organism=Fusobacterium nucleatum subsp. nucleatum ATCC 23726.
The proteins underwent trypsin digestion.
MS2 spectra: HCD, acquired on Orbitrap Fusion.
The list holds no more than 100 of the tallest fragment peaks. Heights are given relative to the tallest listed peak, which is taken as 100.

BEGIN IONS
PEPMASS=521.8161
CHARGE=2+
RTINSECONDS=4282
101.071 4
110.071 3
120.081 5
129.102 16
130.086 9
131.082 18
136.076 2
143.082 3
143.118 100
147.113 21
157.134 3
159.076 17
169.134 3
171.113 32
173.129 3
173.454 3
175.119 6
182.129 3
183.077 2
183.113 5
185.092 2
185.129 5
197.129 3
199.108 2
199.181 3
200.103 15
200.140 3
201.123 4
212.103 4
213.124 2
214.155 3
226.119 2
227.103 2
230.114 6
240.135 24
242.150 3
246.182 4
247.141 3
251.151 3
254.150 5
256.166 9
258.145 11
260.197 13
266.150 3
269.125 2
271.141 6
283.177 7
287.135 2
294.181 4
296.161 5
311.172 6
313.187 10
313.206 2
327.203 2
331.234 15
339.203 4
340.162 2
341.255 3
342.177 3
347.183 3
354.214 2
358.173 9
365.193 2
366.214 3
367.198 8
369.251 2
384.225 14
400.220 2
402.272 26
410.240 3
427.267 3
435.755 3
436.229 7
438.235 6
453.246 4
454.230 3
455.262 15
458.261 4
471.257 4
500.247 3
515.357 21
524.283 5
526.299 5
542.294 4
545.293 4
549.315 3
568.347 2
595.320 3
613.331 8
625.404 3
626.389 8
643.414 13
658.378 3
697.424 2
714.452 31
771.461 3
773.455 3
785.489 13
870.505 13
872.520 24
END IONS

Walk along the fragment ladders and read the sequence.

The precursor m/z of 521.8161 at charge 2+ translates to a neutral mass of 1041.618 Da.

y ions in order from the C-terminus, measured from water plus a proton (19.018):
y1 147.113: +128.095 = K
y2 260.197: +113.084 = L/I
y3 331.234: +71.037 = A
y4 402.272: +71.038 = A
y5 515.357: +113.085 = L/I
y6 643.414: +128.057 = Q
y7 714.452: +71.038 = A
y8 785.489: +71.037 = A
y9 872.520: +87.031 = S
Subtracting the last y ion from MH+: 170.10 = a gap (could be A + V, or G + L/I, in either order)

b ions: N-terminus first, starting mass one proton (1.007):
b2 171.113: +170.106 = a gap (could be A + V, or G + L/I, in either order)
b3 258.145: +87.032 = S
b5 400.220: +142.075 = a gap consistent with A + A

So far the sequence reads <gap 170.106>SAAQLAALK, with masses in place of the unread parts. Each L may be isoleucine.

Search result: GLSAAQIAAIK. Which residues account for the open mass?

GL accounts for the 170.106 gap (calc. 170.106).
Calculated mass 1041.618 Da; observed 1041.618 Da.

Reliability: confident, 99%
Ions assigned: a2 (143.118), b2 (171.113), y7 (714.452), y4 (402.272), y9 (872.520), b3-H2O (240.135), y1 (147.113), y5 (515.357), int. SA-CO (131.082), int. SA (159.076), y1-H2O (129.102), y3 (331.234), int. AQ (200.103), int. AAQI (384.225), y2 (260.197), y6 (643.414), y8 (785.489), b3 (258.145), int. AQI (313.187), int. SAAQ (358.173), int. IAA (256.166), y1-NH3 (130.086), y6-NH3 (626.389), int. AAQ (271.141), b4-H2O (311.172), int. SAA (230.114), int. LS-H2O (183.113), int. IA (185.129), int. SAA-H2O (212.103), Imm-Q (101.071), int. LS (201.123), int. QI (242.150), int. LS-CO (173.129), int. IA-CO (157.134), int. AA (143.082), int. QI-CO (214.155), int. IAAI (369.251), y7-NH3 (697.424), b5 (400.220)